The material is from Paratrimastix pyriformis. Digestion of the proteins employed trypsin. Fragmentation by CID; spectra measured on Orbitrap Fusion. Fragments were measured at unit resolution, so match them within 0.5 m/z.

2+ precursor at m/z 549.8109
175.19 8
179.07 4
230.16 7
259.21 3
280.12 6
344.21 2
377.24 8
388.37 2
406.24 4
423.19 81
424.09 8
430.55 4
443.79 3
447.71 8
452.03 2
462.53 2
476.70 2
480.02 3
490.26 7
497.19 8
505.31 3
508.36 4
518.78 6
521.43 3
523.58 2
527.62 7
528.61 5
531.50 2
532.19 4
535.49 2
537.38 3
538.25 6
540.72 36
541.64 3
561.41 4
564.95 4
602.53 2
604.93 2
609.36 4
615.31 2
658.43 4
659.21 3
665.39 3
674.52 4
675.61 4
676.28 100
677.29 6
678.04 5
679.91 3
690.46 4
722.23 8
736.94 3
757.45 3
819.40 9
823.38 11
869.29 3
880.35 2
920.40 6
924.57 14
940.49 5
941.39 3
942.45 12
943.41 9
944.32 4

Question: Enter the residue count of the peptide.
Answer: 7 residues in total.

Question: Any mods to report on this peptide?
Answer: Yes (a TMT 6/10/11-plex tag on the N-terminus).

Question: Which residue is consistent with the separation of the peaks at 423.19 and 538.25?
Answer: They sit 115.06 apart, and that matches aspartate (D) (residue mass 115.03).

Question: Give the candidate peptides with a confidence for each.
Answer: [TMT6plex]-FLADFTR, probability 0.99

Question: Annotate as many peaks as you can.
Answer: 676.28 b4 | 423.19 y3 | 540.72 precursor-H2O^2 | 924.57 b6 | 823.38 b5 | 377.24 b1 | 424.09 y3 13C | 175.19 y1 | 490.26 b2 | 538.25 y4 | 677.29 b4 13C | 561.41 b3 | 406.24 y3-NH3 | 658.43 b4-H2O